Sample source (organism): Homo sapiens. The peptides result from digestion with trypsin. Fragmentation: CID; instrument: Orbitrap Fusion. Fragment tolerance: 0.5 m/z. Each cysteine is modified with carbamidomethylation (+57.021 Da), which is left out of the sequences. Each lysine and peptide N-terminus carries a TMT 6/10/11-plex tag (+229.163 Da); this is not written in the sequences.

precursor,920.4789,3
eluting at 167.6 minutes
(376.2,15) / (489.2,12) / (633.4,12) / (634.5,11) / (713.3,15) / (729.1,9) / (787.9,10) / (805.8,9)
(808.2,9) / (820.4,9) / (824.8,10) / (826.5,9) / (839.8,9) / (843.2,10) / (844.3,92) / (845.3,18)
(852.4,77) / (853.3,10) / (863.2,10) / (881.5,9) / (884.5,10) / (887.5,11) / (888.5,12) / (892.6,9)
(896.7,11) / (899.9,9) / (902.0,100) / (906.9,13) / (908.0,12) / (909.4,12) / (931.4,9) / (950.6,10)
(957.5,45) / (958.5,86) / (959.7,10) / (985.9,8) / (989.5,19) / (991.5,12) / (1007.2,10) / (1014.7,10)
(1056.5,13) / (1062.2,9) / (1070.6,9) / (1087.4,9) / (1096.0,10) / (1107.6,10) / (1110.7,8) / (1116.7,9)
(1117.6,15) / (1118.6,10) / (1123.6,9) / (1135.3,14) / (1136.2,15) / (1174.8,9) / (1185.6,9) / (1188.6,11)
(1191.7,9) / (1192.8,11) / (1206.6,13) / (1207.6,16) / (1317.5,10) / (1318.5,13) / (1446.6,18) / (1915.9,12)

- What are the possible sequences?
  LQEIYLQAEEQEVLPEELSNR (prob. 0.99)

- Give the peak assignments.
  y3 +SNR = 376.2 | y4 +L = 489.2 | y7 +PEE = 844.3 | y8 +L = 957.5 | y9 +V = 1056.5 | y10 +E = 1185.6 | b6 = 989.5 | b7 +Q = 1117.6 | b8 +A = 1188.6 | b10 +EE = 1446.6 | b11++ +Q = 787.9 | b12++ +E = 852.4 | b13++ +V = 902.0 | b14 +L = 1915.9 | b14++ = 958.5 | b15++ +P = 1007.2 | b18++ +EEL = 1192.8 | b17++ or y19-H2O++ = 1136.2 | y7 isotope = 845.3 | b7 isotope = 1118.6

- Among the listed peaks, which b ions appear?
  b6, b7, b8, b10, b11, b12, b13, b14, b15 and b18.

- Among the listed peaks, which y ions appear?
  y3, y4, y7, y8, y9 and y10.

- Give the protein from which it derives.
  Uncharacterized protein CXorf38 (CXorf38, Q8TB03), residues 251 to 271.

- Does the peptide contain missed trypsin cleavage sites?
  It has none.